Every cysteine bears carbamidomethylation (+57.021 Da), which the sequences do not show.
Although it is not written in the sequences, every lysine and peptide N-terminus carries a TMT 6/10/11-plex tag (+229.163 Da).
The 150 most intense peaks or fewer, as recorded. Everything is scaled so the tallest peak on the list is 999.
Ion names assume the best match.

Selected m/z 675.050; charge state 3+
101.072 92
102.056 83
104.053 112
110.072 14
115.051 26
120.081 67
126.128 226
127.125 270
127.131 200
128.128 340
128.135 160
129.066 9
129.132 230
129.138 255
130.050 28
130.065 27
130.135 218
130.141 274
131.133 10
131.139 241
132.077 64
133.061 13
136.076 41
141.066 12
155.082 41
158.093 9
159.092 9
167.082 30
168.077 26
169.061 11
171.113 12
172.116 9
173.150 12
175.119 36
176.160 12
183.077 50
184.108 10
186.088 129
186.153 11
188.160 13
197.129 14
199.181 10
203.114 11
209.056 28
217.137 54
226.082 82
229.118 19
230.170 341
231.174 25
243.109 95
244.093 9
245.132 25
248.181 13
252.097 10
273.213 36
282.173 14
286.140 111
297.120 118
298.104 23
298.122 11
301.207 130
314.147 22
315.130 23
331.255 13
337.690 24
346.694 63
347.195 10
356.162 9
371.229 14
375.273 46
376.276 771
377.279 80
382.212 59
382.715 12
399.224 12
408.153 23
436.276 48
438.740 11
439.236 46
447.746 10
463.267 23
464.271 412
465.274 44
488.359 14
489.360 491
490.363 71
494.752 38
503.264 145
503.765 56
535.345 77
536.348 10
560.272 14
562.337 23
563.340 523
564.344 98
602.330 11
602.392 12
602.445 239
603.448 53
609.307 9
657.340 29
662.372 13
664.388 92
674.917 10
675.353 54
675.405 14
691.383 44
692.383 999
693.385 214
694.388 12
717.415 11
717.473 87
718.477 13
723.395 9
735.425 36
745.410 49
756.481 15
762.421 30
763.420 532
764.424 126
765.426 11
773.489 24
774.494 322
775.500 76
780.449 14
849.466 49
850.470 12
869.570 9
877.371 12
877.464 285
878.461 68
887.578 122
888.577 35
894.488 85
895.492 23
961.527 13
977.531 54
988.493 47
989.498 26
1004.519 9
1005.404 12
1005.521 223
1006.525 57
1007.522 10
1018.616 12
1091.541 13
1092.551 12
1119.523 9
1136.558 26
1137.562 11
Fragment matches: 376.28 y1, 489.36 y2, 602.45 y3, 717.47 y4, 774.49 y5, 887.58 y6, 1018.62 y7, 301.21 b1, 464.27 b2, 563.34 b3, 692.38 b4, 763.42 b5, 877.46 b6, 1005.52 b7, 1136.56 b8, 756.48 y5-H2O, 869.57 y6-H2O, 745.41 b5-H2O, 988.49 b7-NH3, 273.21 a1, 436.28 a2, 535.35 a3, 664.39 a4, 735.43 a5, 849.47 a6, 977.53 a7, 158.09 internal AN-CO, 171.11 internal LG, 186.09 internal AN, 217.14 internal ML-CO, 229.12 internal VE, 243.11 internal NQ, 245.13 internal ML, 286.14 internal LGD, 297.12 internal EAN-H2O, 314.15 internal ANQ, 315.13 internal EAN, 399.22 internal LGDL, 101.07 immonium Q, 102.06 immonium E, 104.05 immonium M, 136.08 immonium Y, 230.17 cleaved tag, 126.13 tag reporter, 127.13 tag reporter, 127.13 tag reporter, 128.13 tag reporter, 128.14 tag reporter, 129.13 tag reporter, 129.14 tag reporter, 130.14 tag reporter, 130.14 tag reporter, 131.13 tag reporter, 131.14 tag reporter, 231.17 cleaved tag M+1, 298.12 internal EAN-H2O M+1, 377.28 y1 M+1, 465.27 b2 M+1, 490.36 y2 M+1, 536.35 a3 M+1, 564.34 b3 M+1, 603.45 y3 M+1, 693.39 b4 M+1, 694.39 b4 M+2, 718.48 y4 M+1, 764.42 b5 M+1, 765.43 b5 M+2, 775.50 y5 M+1, 850.47 a6 M+1, 878.46 b6 M+1, 888.58 y6 M+1, 989.50 b7-NH3 M+1, 1006.53 b7 M+1, 1007.52 b7 M+2, 1137.56 b8 M+1
Rank 1: AYVEANQMLGDLIK (prob. 99%)
Mods: only the fixed ones | Calculated monoisotopic mass: 2022.1225 Da | Matched intensity: 85% | Bonds covered: 13 of 13 | Observed mass: 2022.128 Da | Residues the ladder does not order: none

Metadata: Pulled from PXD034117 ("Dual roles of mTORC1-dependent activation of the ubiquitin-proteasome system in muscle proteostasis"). Taxonomy: Mus musculus. Sample details: material: skeletal muscle. Enzymatic digestion was performed using trypsin. Recorded on Q Exactive HF.